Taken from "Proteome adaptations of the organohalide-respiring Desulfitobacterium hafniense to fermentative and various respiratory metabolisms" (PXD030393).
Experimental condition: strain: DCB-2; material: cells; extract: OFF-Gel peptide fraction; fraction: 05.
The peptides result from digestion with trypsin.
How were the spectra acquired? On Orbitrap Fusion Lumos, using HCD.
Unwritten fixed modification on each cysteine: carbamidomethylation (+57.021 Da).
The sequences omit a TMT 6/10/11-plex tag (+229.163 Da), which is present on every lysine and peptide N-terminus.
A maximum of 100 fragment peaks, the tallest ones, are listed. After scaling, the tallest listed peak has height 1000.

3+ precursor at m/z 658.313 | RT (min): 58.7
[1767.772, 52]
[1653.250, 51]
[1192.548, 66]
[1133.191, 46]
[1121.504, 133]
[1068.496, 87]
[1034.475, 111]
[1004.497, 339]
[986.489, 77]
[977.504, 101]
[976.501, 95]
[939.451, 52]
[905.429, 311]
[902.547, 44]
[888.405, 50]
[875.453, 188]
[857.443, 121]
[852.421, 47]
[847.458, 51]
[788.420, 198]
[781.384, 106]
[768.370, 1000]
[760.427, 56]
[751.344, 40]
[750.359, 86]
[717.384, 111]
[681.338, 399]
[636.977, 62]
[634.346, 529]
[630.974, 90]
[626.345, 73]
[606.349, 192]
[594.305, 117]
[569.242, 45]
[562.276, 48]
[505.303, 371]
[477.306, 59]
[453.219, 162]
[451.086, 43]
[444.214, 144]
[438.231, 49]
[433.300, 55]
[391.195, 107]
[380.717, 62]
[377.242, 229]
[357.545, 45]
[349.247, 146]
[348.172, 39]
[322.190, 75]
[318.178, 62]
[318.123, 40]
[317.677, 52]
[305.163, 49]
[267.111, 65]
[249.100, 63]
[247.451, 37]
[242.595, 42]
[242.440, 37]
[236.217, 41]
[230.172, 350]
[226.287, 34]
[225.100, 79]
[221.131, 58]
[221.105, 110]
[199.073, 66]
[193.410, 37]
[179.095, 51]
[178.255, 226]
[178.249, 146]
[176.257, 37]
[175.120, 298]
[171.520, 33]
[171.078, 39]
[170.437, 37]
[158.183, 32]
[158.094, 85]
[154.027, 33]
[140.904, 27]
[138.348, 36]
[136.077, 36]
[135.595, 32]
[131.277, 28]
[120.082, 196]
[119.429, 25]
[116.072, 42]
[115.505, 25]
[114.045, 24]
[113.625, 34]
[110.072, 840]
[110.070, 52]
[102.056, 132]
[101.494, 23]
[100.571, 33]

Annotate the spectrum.
175.12 y1 +R, 322.19 y2 +F, 594.31 y5 +GNT, 681.34 y6 +S, 768.37 y7 +S, 905.43 y8 +H, 453.22 y8^2, 1034.48 y9 +E, 1121.50 y10 +S, 1192.55 y11 +A, 377.24 b1 +F, 505.30 b2 +Q, 634.35 b3 +E, 781.38 b4 +M(ox), 852.42 b5 +A, 939.45 b6 +S, 1068.50 b7 +E, 158.09 y1-NH3, 305.16 y2-NH3, 750.36 y7-H2O, 751.34 y7-NH3, 888.41 y8-NH3, 444.21 y8-H2O^2, 717.38 b4-CH4SO, 788.42 b5-CH4SO, 875.45 b6-CH4SO, 1004.50 b7-CH4SO, 349.25 a1, 477.31 a2, 606.35 a3, 636.98 p-CH4SO^3, 225.10 int(HS), 249.10 int(EH-H2O), 267.11 int(EH), 102.06 imm(E), 110.07 imm(H), 120.08 imm(F), 230.17 tag ion

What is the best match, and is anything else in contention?
1. FQEM(ox)ASEHSSGNTFR (prob. 99%)